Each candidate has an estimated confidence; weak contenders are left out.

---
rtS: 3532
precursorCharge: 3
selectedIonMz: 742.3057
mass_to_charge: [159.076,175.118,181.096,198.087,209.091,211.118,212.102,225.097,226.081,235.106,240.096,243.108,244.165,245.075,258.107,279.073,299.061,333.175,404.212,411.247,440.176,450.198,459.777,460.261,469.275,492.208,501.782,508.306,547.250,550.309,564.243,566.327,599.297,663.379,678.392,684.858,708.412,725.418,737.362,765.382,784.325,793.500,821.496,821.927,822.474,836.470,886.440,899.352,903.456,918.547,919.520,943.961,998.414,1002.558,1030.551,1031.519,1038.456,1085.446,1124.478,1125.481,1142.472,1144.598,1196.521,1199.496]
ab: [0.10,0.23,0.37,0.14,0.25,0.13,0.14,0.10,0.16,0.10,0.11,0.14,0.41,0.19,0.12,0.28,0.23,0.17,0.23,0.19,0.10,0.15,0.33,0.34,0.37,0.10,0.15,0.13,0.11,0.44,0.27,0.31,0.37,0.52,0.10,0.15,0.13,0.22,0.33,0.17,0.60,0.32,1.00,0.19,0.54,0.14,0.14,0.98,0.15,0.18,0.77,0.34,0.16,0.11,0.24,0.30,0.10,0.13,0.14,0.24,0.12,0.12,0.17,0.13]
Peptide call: FSQEMSAASSGGSVDGYC[Carbamidomethyl]AGEK
Certainty: very strong, 99%
PTMs: carbamidomethylation on C18 | Elemental formula: C90H137N25O37S2 | Monoisotopic mass: 2223.9049 Da | Matched intensity: 19% | Bond coverage: 11 of 21 | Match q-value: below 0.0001 | Protein: Pyridoxal-dependent decarboxylase domain-containing protein 1 (PDXDC1, A0A671V460) | Location: 390-411 | Taxon: Sparus aurata | Order not fixed by the main ion series: F1-S2, Q3-E4, M5-S10, G16-Y17, G20-K22
Peaks accounted for:
* 333.175 = y3 +GEK
* 404.212 = y4 +A
* 564.243 = y5 +C[Carbamidomethyl]
* 784.325 = y7 +GY
* 899.352 = y8 +D
* 998.414 = y9 +V
* 1085.446 = y10 +S
* 1142.472 = y11 +G
* 1199.496 = y12 +G
* 235.106 = b2 +FS
* 492.208 = b4 +QE
Another precursor seems to contribute: ARPVGGGLLPPPPGAK/2 at m/z 742.44, with y5 469.275, y6 566.327, y7 663.379, b8 708.412, b9 821.496, b10 918.547

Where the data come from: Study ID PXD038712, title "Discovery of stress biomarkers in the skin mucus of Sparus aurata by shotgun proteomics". The origin of the sample is Sparus aurata. The sample: material: skin mucus; treatment: hypoxia. Cleaved with trypsin. The measurements were made on Q Exactive.